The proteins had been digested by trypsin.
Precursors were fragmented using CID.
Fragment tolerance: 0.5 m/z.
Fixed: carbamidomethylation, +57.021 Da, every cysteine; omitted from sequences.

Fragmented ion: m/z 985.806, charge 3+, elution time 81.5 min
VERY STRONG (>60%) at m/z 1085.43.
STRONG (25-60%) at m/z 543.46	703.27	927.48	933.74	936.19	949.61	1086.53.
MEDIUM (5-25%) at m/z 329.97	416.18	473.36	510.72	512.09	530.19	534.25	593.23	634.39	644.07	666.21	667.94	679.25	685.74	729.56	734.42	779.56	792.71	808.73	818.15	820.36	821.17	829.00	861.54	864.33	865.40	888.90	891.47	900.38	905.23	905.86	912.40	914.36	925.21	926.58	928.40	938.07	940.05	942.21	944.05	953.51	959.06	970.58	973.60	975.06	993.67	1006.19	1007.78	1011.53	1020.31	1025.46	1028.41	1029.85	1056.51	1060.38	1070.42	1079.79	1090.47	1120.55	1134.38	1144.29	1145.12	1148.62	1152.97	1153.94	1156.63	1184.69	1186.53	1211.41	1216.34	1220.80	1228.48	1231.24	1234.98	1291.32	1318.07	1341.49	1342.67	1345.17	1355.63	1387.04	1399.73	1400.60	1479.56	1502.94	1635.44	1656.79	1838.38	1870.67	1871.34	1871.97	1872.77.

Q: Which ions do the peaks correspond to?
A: y11++ = 543.46, y7+ = 703.27, y8+ = 818.15, b15++ = 829.00, y17++ = 864.33, y18++ = 900.38, y9-NH3+ or a8+ = 914.36, b17++ = 936.19, b8+ = 942.21, y20++ = 1007.78, b20-H2O++ = 1060.38, b9+ = 1070.42, y11+ = 1085.43, y11+ iso1 = 1086.53, y23++ = 1152.97, b11+ = 1228.48, b12+ = 1341.49, b12+ iso1 = 1342.67, y26-H2O++ = 1355.63, b15+ = 1656.79, b17+ = 1870.67

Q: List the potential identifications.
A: NLFYLGAYQSAINNSDVPGLDADAAAER
Match confidence: secure

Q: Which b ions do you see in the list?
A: b8, b9, b11, b12, b15 and b17.